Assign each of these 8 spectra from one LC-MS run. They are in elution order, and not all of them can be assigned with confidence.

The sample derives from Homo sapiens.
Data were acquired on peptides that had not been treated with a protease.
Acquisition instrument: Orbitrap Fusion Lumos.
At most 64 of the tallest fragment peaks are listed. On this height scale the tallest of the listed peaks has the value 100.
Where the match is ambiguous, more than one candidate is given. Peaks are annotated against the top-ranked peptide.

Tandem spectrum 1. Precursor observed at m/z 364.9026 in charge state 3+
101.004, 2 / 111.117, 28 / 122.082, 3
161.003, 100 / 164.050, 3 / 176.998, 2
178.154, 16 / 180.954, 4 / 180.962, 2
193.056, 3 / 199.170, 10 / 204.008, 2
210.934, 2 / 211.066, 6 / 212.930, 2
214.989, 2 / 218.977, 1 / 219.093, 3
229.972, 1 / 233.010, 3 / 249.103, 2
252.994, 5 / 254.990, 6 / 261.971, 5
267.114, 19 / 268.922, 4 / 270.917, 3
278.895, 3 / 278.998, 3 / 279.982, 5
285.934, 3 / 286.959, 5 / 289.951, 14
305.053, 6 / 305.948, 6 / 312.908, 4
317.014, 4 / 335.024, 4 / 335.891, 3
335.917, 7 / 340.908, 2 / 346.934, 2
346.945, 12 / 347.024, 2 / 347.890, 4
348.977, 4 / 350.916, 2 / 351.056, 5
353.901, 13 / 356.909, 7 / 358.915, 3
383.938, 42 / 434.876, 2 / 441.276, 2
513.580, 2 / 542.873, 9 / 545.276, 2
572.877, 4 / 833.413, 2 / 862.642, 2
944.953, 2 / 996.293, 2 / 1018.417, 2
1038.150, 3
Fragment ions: no assignments
Putative peptide: no peptide assigned

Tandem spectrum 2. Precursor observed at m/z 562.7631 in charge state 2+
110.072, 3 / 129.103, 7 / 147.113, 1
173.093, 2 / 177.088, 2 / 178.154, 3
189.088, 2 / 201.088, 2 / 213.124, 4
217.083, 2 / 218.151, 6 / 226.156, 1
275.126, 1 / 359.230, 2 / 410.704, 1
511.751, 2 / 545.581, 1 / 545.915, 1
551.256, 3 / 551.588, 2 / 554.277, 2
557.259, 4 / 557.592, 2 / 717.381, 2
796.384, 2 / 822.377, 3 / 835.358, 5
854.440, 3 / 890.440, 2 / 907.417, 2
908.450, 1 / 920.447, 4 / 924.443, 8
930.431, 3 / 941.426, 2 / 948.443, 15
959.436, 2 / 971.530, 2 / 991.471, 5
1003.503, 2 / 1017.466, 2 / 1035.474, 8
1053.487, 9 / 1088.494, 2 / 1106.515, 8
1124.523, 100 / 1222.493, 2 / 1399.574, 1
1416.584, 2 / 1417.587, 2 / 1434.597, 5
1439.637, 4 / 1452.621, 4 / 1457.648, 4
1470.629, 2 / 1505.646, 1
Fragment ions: no assignments
Putative peptide: not identified

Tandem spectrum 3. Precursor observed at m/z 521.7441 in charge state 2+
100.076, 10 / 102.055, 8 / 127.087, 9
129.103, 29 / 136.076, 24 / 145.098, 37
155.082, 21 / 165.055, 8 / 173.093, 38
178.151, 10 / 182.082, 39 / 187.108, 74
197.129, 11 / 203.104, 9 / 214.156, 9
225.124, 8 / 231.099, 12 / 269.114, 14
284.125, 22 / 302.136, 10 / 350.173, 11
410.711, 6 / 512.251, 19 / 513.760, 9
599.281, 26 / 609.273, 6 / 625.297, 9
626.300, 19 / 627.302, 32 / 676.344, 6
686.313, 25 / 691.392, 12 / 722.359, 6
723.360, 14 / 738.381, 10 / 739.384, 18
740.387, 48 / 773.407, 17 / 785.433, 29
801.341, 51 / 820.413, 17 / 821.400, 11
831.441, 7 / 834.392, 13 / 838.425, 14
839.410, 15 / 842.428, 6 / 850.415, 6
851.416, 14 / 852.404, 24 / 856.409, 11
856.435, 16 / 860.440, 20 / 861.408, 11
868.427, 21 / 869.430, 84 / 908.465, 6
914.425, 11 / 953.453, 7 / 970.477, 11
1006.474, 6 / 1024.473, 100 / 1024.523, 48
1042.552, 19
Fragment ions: 136.076 [immonium Y], 182.082 [y1+], 214.156 [a2+], 225.124 [b2-NH3+], 512.251 [y4+], 599.281 [y5+], 686.313 [y6+], 801.341 [y7+], 861.408 [b8+], 914.425 [y8+]
Putative peptide: QLDSSSSRY
Confidence in the match: confident, 99%
Modified residues: none
From protein: Conserved oligomeric Golgi complex subunit 1 (COG1, Q8WTW3)
Residues: 158-166

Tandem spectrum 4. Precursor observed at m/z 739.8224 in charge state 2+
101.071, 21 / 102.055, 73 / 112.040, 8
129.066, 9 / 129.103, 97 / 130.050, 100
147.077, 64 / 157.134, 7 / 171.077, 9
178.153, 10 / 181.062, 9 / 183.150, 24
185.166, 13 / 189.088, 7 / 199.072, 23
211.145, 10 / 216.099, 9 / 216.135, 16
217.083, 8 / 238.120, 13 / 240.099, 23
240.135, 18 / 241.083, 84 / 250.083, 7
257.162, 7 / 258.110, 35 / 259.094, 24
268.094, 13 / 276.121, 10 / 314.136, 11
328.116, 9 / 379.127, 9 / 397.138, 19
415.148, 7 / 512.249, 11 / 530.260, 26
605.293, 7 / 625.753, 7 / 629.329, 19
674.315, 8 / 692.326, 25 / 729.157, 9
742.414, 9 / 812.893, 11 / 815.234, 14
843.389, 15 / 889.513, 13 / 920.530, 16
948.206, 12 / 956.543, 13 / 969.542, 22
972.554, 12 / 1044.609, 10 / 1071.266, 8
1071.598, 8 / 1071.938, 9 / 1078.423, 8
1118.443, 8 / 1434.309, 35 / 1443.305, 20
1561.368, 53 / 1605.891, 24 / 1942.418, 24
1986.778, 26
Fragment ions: no assignments
Putative peptide: unassigned

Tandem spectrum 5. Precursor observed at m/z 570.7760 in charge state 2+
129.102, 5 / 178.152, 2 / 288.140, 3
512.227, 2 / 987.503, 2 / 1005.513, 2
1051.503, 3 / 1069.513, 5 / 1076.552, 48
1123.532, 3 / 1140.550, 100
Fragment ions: no assignments
Putative peptide: no reliable match

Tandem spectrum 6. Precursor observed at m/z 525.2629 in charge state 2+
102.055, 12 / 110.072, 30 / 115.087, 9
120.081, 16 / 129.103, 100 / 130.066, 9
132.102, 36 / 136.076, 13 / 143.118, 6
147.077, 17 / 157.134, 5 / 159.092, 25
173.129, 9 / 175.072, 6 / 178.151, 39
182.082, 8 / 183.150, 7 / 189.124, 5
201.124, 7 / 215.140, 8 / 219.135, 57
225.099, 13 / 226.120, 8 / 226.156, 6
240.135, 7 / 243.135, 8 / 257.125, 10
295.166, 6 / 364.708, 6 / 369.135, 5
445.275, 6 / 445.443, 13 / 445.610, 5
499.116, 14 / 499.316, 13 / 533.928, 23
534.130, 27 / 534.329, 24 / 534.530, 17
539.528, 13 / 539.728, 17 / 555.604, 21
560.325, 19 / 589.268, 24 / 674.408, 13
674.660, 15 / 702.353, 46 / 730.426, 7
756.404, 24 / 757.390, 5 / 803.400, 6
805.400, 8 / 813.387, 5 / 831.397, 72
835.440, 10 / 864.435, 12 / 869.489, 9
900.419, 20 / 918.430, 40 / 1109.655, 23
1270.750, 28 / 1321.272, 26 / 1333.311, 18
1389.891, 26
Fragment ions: 102.055 [immonium E], 132.102 [y1+], 201.124 [y2-H2O+], 219.135 [y2+], 589.268 [b5+], 702.353 [b6+], 803.400 [a7+], 813.387 [b7-H2O+], 831.397 [b7+], 900.419 [b8-H2O+], 918.430 [b8+]
Putative peptide: KMAEELESL
Confidence in the match: fairly confident, 85%
Modified residues: none
From protein: Serine/threonine-protein kinase MRCK gamma (CDC42BPG, Q6DT37)
Residues: 704-712

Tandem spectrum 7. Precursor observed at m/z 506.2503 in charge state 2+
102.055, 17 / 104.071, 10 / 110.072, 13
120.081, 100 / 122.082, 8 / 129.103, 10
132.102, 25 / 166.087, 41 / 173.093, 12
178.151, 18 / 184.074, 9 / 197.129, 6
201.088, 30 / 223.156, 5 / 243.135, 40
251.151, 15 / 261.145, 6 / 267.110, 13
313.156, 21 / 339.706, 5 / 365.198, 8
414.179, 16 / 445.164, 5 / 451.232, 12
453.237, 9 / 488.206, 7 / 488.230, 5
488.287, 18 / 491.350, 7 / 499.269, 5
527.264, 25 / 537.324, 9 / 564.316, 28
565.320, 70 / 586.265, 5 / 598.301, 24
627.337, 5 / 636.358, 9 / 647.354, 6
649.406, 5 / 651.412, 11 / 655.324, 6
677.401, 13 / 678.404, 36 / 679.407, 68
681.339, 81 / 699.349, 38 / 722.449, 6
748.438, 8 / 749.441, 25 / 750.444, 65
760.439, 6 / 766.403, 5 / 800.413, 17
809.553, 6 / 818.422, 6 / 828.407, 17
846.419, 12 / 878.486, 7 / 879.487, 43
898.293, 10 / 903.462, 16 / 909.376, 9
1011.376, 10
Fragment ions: 102.055 [immonium E], 110.072 [immonium H], 120.081 [immonium F], 166.087 [y1+], 267.110 [b2+], 313.156 [y2+], 414.179 [b3+], 499.269 [a4+], 527.264 [b4+], 598.301 [b5+], 681.339 [b6-H2O+], 699.349 [b6+], 818.422 [a7+], 828.407 [b7-H2O+], 846.419 [b7+]
Putative peptide: HEFIATFF
Confidence in the match: fairly confident, 95%
Modified residues: none
From protein: Protein kinase C delta type (PRKCD, Q05655)
Residues: 159-166

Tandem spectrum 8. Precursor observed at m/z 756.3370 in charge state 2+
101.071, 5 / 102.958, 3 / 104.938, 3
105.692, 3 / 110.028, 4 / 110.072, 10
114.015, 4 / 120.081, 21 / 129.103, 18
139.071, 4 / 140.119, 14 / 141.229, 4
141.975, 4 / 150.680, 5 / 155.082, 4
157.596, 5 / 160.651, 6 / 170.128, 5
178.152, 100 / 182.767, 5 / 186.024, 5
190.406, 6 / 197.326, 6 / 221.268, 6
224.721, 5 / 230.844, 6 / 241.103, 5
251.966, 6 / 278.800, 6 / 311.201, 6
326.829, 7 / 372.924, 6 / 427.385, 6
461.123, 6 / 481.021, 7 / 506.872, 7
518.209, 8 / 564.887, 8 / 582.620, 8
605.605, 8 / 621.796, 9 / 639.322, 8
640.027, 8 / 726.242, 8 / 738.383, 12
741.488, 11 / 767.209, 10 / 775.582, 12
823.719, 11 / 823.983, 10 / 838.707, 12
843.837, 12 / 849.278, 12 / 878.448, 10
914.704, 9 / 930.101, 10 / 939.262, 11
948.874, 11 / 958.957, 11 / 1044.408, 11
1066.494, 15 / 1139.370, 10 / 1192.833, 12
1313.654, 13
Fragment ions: no assignments
Putative peptide: unknown